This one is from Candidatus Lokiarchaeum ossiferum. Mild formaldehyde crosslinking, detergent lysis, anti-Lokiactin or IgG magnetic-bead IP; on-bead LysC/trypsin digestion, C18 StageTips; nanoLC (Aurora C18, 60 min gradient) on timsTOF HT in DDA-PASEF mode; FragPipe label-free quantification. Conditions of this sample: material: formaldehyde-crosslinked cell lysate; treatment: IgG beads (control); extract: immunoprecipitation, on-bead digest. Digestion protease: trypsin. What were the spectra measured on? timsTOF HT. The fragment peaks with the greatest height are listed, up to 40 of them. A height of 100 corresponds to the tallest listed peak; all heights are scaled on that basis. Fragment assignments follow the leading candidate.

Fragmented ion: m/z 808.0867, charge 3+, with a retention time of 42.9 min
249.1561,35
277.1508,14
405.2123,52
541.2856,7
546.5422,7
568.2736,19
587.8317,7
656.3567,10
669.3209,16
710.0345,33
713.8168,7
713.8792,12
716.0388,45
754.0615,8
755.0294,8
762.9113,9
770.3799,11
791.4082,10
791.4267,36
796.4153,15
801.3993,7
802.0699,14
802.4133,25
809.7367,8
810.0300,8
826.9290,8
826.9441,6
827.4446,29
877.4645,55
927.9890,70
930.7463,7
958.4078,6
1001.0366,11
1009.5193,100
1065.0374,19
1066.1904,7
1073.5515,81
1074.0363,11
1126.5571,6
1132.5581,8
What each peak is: 587.8317 y(11)++, 656.3567 y(12)++, 762.9113 y(14)++, 791.4267 y(15)++, 826.9441 y(16)++, 877.4645 y(17)++, 927.9890 y(18)++, 1009.5193 y(19)++, 1073.5515 y(20)++, 716.0388 y(20)+++, 277.1508 b(2), 405.2123 b(3), 568.2736 b(4), 669.3209 b(5), 770.3799 b(6), 1065.0374 y(20)-NH3++, 249.1561 a(2), 802.0699 prec-H2O+++, 802.4133 prec-NH3+++
Match: YIQYTTAGVNHPVQYGAIEGLK
Est. probability: 90%
PTMs: none; Formula: C111H168N28O33; Mass error: +2.2 ppm; Matched intensity: 74%; Backbone bonds with an ion: 9 of 21; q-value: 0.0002; Protein: Aromatic-amino-acid aminotransferase 2 (NEF87_002444, A0ABY6HUD6); Residues: 258-279; Organism: Candidatus Lokiarchaeum